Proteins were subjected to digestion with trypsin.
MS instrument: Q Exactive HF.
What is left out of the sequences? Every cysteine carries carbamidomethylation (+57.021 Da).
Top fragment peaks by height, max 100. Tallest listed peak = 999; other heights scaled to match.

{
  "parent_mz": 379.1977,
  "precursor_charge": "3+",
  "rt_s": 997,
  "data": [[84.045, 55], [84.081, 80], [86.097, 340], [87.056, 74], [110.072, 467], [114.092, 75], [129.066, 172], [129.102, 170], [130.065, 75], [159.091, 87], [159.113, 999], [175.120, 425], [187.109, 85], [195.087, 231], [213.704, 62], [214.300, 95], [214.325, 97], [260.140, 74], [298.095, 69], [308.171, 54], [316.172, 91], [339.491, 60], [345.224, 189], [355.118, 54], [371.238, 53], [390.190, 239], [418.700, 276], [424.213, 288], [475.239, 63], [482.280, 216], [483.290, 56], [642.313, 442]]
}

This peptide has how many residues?
The peptide is 10 residues long.

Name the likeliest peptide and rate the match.
SVIGHCHGIR
Assignment confidence: very strong
Other possibilities: nothing close

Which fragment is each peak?
- y1, 175.120
- y3, 345.224
- y4, 482.280
- y5, 642.313
- y6²⁺, 390.190
- y7²⁺, 418.700
- y8²⁺, 475.239
- b2, 187.109
- a2, 159.113
- int GH, 195.087
- int HC, 298.095
- int IGH, 308.171
- int GHC, 355.118
- imm(L/I), 86.097
- imm(H), 110.072

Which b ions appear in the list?
b2.

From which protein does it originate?
Inositol-1-monophosphatase (DPMN_169564, A0A9D4IDH3), residues 181 to 190; it is shared, with other genes numbering 1.

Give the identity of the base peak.
mz=159.113; ion=a2; description=the first 2 residues (SV), charge 1+, minus CO